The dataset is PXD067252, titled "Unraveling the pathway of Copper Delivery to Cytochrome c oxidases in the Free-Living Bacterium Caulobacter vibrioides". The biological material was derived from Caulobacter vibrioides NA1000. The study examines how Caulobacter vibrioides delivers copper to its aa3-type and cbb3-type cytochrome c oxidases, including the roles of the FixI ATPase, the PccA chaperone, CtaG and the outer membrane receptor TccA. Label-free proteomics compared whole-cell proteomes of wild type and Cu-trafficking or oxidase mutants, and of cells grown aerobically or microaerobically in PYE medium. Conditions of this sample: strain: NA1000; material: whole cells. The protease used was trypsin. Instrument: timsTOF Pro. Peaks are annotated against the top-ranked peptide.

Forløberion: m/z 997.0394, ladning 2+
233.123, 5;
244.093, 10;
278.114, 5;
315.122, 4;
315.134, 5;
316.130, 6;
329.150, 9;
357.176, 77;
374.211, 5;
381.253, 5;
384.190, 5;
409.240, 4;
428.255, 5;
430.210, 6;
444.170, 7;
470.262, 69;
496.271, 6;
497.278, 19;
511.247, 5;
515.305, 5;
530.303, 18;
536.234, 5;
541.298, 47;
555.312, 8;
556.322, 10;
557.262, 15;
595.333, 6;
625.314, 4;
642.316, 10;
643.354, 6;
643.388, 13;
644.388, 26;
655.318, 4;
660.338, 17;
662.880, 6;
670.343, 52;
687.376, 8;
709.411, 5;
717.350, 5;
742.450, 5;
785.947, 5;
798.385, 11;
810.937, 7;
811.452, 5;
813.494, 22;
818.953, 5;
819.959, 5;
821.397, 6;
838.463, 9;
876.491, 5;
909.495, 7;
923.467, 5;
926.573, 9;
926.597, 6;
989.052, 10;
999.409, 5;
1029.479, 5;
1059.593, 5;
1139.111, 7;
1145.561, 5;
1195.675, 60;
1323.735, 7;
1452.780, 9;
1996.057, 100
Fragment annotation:
374.211	y3 +QAR
530.303	y5 +GV
643.388	y6 +L
742.450	y7 +V
813.494	y8 +A
926.573	y9 +L
1195.675	y12 +PGD
1323.735	y13 +Q
1452.780	y14 +E
818.953	y16²⁺ +LA
244.093	b2 +DQ
357.176	b3 +I
470.262	b4 +L
541.298	b5 +A
670.343	b6 +E
Possible sequences: {"DQILAEQPGDLAVLGVQAR": "99%"}
Modified residues: none | Molecular formula: C86H145N25O29 | Calculated monoisotopic mass: 1992.0640 Da | Error: +0.1 ppm | Explained intensity: 48% | Backbone bonds with an ion: 12 of 18 | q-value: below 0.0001 | Source protein: Putative DNA-binding domain-containing protein (CCNA_02999, A0A0H3CBZ9) | Taxon: Caulobacter vibrioides | Neutral mass: 1992.064 Da | Stretches of unproven order: D1-Q2, P8-D10, G15-V16, Q17-R19